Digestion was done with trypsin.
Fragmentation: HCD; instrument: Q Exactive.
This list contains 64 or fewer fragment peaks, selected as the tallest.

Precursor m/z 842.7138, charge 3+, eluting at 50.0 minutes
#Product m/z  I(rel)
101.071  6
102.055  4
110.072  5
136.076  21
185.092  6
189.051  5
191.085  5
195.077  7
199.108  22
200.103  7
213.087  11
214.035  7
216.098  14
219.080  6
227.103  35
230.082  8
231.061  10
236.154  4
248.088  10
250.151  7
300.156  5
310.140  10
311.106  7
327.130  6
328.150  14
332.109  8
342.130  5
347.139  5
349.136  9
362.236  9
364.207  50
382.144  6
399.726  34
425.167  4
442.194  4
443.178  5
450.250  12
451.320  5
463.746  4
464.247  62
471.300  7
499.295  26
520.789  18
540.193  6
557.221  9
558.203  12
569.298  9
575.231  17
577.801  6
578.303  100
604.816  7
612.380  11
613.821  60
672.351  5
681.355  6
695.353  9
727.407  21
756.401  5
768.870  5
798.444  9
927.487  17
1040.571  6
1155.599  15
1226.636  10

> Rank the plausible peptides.
[+304.2071]-GHLDAELDAYM[+15.9949]AQTDPETND (confidence 0.99)

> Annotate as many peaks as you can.
578.30 -> b8++, 464.25 -> b6++, 613.82 -> b9++, 364.21 -> b4++, 227.10 -> int PE, 399.73 -> b5++, 499.30 -> b2, 199.11 -> int PE-CO, 136.08 -> imm. Y, 727.41 -> b4, 520.79 -> b7++, 927.49 -> b6, 575.23 -> y5, 1155.60 -> b8, 328.15 -> int PET, 216.10 -> int TN, 558.20 -> y5-NH3, 612.38 -> b3, 213.09 -> int DP, 310.14 -> int PET-H2O, 1226.64 -> b9, 248.09 -> y2, 231.06 -> y2-NH3, 349.14 -> y3, 695.35 -> b10++, 798.44 -> b5, 569.30 -> b8-H2O++, 362.24 -> b1, 557.22 -> y5-H2O, 332.11 -> y3-NH3, 200.10 -> int AQ, 250.15 -> b2++, 311.11 -> int YM[+15.9949], 471.30 -> a2, 604.82 -> b9-H2O++, 185.09 -> int DP-CO, 382.14 -> int AYM[+15.9949], 101.07 -> imm. Q, 219.08 -> int M[+15.9949]A, 1040.57 -> b7, 347.14 -> int M[+15.9949]AQ, 110.07 -> imm. H, 342.13 -> int DPE, 768.87 -> b11++, 191.09 -> int M[+15.9949]A-CO, 443.18 -> int TDPE, 300.16 -> int LDA, 102.06 -> imm. E, 442.19 -> int QTDP

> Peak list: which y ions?
y2, y3 and y5.

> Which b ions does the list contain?
b1, b2, b3, b4, b5, b6, b7, b8, b9, b10 and b11.

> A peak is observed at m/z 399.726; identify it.
The ion b5++ accounts for m/z 399.726: the first 5 residues (GHLDA), charge 2+.

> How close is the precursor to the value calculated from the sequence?
Calculated m/z: 842.7136; error: +0.3 ppm.